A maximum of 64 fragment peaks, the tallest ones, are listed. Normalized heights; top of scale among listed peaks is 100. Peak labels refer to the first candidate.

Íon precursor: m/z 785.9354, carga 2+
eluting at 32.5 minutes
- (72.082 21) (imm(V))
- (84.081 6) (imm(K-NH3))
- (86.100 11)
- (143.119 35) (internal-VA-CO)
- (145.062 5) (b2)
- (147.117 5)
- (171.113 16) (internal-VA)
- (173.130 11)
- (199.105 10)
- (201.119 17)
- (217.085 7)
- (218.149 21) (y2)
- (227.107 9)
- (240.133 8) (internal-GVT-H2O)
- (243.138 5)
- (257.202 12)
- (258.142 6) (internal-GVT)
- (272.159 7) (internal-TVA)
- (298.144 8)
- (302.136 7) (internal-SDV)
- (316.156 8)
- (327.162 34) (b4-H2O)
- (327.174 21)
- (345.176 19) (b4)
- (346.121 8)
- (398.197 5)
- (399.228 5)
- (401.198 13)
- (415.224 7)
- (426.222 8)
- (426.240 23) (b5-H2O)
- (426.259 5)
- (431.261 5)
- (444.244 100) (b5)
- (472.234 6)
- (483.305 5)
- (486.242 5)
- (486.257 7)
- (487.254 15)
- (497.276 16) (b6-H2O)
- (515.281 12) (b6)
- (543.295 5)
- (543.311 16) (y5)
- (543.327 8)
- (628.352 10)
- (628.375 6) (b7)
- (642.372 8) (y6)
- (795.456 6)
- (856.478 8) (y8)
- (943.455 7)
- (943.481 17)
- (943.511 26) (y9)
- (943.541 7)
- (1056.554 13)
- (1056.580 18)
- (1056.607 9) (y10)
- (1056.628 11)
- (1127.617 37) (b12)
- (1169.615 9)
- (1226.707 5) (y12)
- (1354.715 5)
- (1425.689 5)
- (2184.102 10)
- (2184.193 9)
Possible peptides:
#1 SGVTVAISDVVVPEAK (99%)
Mods: none; Mass error: -3.3 ppm; Intensity explained: 56%; Backbone bonds with an ion: 10 of 15; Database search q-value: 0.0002; Observed mass: 1569.856 Da

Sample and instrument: The biological source of the sample is Streptomyces globisporus. Experimental condition: material: mycelium; setting: rhizosphere isolate of wild medicinal plants; medium: ISP-4 broth; time: 3 days growth; extract: intracellular proteins, tryptic digest. Cleaved with trypsin. Measured on TripleTOF 5600.